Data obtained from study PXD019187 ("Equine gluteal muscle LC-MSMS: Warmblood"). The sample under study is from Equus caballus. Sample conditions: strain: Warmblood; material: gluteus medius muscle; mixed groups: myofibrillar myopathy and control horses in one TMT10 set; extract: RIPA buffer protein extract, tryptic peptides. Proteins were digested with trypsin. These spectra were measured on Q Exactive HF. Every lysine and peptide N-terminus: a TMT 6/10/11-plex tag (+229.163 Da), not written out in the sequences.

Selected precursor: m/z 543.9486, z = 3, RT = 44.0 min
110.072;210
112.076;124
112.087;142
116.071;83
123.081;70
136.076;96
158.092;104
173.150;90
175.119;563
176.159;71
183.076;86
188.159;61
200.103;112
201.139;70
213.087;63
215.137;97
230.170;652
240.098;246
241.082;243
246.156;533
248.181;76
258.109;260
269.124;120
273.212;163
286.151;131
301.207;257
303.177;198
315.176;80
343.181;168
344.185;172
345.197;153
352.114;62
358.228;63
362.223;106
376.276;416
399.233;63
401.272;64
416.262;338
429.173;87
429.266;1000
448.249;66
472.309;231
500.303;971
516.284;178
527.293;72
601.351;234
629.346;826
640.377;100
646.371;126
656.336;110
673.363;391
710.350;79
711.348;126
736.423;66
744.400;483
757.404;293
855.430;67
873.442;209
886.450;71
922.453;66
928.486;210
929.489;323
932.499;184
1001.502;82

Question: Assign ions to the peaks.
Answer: 112.087 is imm R-NH3, 158.092 is y1-NH3, 175.119 is y1, 200.103 is int(QA), 230.170 is tag ion, 240.098 is int(EQ-H2O), 258.109 is int(EQ), 273.212 is a1, 286.151 is y2-NH3, 301.207 is b1, 303.177 is y2, 399.233 is y3-NH3, 401.272 is a2, 416.262 is y3, 429.266 is b2, 472.309 is a3, 500.303 is b3, 527.293 is y4-H2O, 601.351 is a4, 629.346 is b4, 656.336 is y5-NH3, 673.363 is y5, 744.400 is y6, 757.404 is b5, 855.430 is y7-H2O, 873.442 is y7, 886.450 is b6, 1001.502 is y8

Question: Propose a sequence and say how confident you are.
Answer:
- AQAEQEAQELQR, 0.99

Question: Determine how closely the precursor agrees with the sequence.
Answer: Calc. m/z 543.9513, error -5.0 ppm.

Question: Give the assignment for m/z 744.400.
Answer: Peak m/z 744.400 -> y6: the last 6 residues (AQELQR), charge 1+.

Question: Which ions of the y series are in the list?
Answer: y1, y2, y3, y5, y6, y7 and y8.

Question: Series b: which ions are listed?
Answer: b1, b2, b3, b4, b5 and b6.